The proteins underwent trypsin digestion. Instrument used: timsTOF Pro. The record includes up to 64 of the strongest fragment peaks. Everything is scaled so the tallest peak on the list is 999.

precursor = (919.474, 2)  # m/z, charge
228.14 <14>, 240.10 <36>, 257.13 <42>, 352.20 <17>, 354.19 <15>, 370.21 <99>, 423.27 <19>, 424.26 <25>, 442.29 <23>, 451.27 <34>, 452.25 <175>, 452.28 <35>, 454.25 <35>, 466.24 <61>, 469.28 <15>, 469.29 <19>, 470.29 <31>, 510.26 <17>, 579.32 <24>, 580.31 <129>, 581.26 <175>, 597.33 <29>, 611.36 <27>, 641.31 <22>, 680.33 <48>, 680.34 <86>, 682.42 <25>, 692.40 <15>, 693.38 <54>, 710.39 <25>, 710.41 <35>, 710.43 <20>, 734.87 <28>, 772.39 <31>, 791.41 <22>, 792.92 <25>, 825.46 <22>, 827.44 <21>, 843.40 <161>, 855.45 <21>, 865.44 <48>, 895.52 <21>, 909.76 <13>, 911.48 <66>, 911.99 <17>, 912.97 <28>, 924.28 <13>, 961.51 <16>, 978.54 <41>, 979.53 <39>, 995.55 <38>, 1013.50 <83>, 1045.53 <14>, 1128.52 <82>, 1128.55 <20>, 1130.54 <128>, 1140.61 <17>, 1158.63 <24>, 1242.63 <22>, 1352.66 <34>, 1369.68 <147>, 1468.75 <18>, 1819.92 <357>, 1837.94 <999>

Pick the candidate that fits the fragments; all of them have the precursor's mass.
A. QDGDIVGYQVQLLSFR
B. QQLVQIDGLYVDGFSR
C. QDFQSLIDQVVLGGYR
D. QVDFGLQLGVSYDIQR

Answer B: QQLVQIDGLYVDGFSR.

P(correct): 0.99
Fragment annotation:
228.14: int. VQ
240.10: b2-NH3
257.13: b2
352.20: b3-H2O
370.21: b3
451.27: b4-H2O
452.25: b4-NH3
466.24: y4
469.28: b4
579.32: b5-H2O
580.31: b5-NH3
581.26: y5
597.33: b5
680.34: y6
682.42: a6
692.40: b6-H2O
693.38: b6-NH3
710.41: b6
734.87: y13²⁺
791.41: y14²⁺
825.46: b7
843.40: y7
855.45: y15²⁺
865.44: b8-NH3
978.54: b9-NH3
995.55: b9
1013.50: y9
1128.52: y10
1140.61: b10-H2O
1158.63: b10
1352.66: y12-NH3
1369.68: y12
1468.75: y13
1837.94: precursor